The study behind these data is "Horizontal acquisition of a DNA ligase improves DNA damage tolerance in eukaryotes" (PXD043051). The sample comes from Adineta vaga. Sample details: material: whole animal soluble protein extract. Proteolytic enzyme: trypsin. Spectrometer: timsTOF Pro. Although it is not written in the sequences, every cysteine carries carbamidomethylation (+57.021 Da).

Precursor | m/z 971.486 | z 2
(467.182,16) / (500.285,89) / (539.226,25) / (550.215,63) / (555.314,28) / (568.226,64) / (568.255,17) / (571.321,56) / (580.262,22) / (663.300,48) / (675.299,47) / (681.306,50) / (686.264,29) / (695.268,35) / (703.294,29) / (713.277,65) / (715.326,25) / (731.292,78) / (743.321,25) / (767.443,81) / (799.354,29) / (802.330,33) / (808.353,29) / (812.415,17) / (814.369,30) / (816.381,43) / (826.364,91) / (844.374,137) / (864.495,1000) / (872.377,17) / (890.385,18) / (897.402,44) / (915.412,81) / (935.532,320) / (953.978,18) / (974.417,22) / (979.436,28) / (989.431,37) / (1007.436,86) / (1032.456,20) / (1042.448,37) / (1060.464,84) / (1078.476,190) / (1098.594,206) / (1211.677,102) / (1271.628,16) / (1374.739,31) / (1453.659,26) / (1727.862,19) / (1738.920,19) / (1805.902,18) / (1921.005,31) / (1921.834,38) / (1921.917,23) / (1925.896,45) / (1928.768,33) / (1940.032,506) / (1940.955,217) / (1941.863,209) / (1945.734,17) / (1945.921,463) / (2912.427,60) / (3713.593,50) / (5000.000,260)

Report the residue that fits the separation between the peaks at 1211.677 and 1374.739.
The two peaks differ by 163.062; this matches tyrosine (Y), residue mass 163.063.

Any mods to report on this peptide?
No, there is none to report.

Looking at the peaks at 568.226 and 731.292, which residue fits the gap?
Peak-to-peak difference 163.066; matches tyrosine (Y), residue mass 163.063.

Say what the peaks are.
{"500.29": "y4", "571.32": "y5 +A", "767.44": "y7 +PV", "864.50": "y8 +P", "935.53": "y9 +A", "1098.59": "y10 +Y", "1211.68": "y11 +L", "1374.74": "y12 +Y", "568.23": "b5", "731.29": "b6 +Y", "844.37": "b7 +L", "1007.44": "b8 +Y", "1078.48": "b9 +A", "550.22": "b5-H2O", "713.28": "b6-H2O", "826.36": "b7-H2O", "989.43": "b8-H2O", "1060.46": "b9-H2O", "703.29": "a6", "816.38": "a7", "979.44": "a8"}

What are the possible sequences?
YTSTDYLYAPPVAPVER (99%)